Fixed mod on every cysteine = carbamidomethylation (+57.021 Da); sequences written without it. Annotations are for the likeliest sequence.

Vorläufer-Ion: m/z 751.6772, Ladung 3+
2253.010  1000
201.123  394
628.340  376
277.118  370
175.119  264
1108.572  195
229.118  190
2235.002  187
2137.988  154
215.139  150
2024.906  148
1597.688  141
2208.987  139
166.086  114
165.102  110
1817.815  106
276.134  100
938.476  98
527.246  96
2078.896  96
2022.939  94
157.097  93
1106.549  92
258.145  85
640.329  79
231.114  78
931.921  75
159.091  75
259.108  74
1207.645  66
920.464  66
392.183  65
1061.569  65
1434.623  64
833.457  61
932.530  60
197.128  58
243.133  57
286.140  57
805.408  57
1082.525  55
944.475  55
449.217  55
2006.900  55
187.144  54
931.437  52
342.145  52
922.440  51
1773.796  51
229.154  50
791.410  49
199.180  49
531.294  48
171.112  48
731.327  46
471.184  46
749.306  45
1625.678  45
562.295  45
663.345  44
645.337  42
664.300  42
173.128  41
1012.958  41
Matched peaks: -
Proposed sequence: unidentified

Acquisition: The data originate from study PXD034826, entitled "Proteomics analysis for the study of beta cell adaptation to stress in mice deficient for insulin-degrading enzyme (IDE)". The sample originates from Mus musculus. The proteins had been digested by trypsin. MS/MS acquired on timsTOF. Charge deconvolution was applied to those fragments whose charge was readable.